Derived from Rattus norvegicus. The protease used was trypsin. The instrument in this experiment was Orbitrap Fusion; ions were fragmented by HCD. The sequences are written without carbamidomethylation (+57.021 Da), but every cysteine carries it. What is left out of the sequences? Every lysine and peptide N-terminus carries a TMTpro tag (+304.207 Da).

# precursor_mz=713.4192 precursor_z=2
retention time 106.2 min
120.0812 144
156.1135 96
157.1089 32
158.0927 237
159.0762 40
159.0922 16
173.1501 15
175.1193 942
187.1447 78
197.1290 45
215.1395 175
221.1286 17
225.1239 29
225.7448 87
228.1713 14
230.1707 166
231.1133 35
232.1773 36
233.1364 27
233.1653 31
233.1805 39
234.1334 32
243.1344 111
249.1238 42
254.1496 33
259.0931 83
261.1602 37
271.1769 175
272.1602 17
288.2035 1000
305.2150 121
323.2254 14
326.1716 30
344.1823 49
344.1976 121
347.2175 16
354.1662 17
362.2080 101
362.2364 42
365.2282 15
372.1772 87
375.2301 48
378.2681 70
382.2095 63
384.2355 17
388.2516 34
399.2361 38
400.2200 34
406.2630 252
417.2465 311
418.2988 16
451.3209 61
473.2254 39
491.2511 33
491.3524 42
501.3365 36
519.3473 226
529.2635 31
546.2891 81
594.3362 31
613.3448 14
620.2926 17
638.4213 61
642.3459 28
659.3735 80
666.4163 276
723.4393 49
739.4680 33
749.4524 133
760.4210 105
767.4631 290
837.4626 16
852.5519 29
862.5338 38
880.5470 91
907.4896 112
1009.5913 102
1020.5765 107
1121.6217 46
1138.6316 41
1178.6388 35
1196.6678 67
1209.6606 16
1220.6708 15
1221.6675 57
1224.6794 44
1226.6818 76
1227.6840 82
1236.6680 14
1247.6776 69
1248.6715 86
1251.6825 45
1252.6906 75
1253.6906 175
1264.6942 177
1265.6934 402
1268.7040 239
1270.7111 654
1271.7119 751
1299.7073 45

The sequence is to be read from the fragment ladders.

With m/z 713.4192 and charge 2+, the precursor has a neutral mass of 1424.824 Da.

In the y series, reading runs from the C-terminus and begins at water plus a proton (19.018):
y1 175.1193: +156.1015 = R
y2 288.2035: +113.0842 = L/I
y3 417.2465: +129.0430 = E
y4 546.2891: +129.0426 = E
y5 659.3735: +113.0844 = L/I
y6 760.4210: +101.0475 = T
y7 907.4896: +147.0686 = F
y8 1020.5765: +113.0869 = L/I
Spacing between the final y ion and MH+: 405.25 = T with the terminal +304.21

The b-ion series, read from the N-terminus, with a start of 1.007 (one proton):
b1 406.2630: +405.2557 = T with the terminal +304.21
b2 519.3473: +113.0843 = L/I
b3 666.4163: +147.0690 = F
b4 767.4631: +101.0468 = T
b5 880.5470: +113.0839 = L/I
b6 1009.5913: +129.0443 = E
b7 1138.6316: +129.0403 = E
Taking water and the last b ion from MH+ leaves 269.19 = a mass that would fit L/I + R

Spectrum assigned to TLFTLEELR (calc. 1424.820 Da). The steps do not tell L from I, so the letters chosen there are not shown by the ladders.

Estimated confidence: 99%
Ions assigned:
immonium F 120.0812
y1-H2O 157.1089
y1-NH3 158.0927
y1 175.1193
int. TL-CO 187.1447
int. TL-H2O 197.1290
int. TL 215.1395
int. FT-CO 221.1286
int. LE-H2O 225.1239
int. FT-H2O 231.1133
int. LF-CO 233.1653
int. LE 243.1344
int. FT 249.1238
int. EE 259.0931
int. LF 261.1602
y2-NH3 271.1769
y2 288.2035
tag ion 305.2150
int. TLE-H2O 326.1716
int. TLE 344.1823
int. LFT-H2O 344.1976
int. LEE-H2O 354.1662
int. LFT 362.2080
int. LEE 372.1772
a1 378.2681
y3-H2O 399.2361
y3-NH3 400.2200
b1 406.2630
y3 417.2465
int. TLEE 473.2254
int. FTLE 491.2511
a2 491.3524
b2-H2O 501.3365
b2 519.3473
y4-NH3 529.2635
y4 546.2891
a3 638.4213
y5-NH3 642.3459
y5 659.3735
b3 666.4163
a4 739.4680
b4-H2O 749.4524
y6 760.4210
b4 767.4631
a5 852.5519
b5-H2O 862.5338
b5 880.5470
y7 907.4896
b6 1009.5913
y8 1020.5765
b7 1138.6316